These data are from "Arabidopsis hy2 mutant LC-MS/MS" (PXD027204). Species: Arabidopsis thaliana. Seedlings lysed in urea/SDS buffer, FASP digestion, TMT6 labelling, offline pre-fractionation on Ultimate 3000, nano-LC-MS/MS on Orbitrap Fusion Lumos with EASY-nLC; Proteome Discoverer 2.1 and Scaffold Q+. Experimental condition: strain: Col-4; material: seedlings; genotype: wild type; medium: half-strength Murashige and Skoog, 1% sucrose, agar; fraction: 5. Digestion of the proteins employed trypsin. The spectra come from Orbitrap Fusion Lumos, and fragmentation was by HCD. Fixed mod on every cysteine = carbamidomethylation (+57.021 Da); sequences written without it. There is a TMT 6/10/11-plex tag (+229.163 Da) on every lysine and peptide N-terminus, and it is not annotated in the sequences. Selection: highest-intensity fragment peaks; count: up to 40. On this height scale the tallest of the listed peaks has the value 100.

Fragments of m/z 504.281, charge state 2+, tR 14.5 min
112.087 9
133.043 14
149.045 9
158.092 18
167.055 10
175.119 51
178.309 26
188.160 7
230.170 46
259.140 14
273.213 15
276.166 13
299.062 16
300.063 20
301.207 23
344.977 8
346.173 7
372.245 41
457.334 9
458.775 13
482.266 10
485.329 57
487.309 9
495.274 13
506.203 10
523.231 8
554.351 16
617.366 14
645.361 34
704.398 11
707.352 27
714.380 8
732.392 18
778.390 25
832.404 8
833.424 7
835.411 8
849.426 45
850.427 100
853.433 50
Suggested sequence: AALCSTR
Confidence: 0.99
Not ruled out: none
Modifications: only the fixed ones
Share of listed intensity explained: 54%
Bond coverage: 6 of 6
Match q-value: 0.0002
Stretches of unproven order: none
Fragment ions: imm. R-NH3 112.09, imm. C(cam) 133.04, y(1)-NH3 158.09, y(1) 175.12, tag ion 230.17, y(2)-NH3 259.14, a(1) 273.21, y(2) 276.17, b(1) 301.21, y(3)-NH3 346.17, b(2) 372.25, a(3) 457.33, b(3) 485.33, p-H2O^2 495.27, y(4)-NH3 506.20, y(4) 523.23, a(4) 617.37, b(4) 645.36, a(5) 704.40, y(6) 707.35, b(5)-H2O 714.38, b(5) 732.39